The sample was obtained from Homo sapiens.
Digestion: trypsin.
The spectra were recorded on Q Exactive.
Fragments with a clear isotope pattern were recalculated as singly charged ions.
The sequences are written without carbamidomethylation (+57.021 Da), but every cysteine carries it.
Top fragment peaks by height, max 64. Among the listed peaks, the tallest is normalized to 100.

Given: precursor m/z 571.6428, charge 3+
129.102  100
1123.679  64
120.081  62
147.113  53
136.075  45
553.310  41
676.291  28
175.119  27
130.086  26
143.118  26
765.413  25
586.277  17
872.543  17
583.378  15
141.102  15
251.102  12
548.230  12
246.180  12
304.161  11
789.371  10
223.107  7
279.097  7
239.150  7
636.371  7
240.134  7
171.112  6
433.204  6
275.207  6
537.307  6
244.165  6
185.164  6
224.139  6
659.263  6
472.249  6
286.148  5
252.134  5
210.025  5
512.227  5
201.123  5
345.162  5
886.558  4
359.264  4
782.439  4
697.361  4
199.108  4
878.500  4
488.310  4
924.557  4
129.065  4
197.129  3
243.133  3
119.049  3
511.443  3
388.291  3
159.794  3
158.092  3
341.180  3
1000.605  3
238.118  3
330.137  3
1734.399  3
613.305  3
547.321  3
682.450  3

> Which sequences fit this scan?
{"KILEVVNQIQDEER": "confident"}

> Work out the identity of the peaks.
m/z 676.291: y5
m/z 175.119: y1
m/z 583.378: b5
m/z 548.230: y4
m/z 304.161: y2
m/z 789.371: y6
m/z 433.204: y3
m/z 659.263: y5-NH3
m/z 286.148: y2-H2O
m/z 924.557: b8
m/z 158.092: y1-NH3
m/z 330.137: y5-NH3²⁺
m/z 682.450: b6

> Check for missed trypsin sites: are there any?
n = 1; after K1.

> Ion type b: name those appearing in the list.
b5, b6 and b8.

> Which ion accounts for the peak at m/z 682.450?
The ion b6 gives the peak at m/z 682.450; it corresponds to the first 6 residues (KILEVV), charge 1+.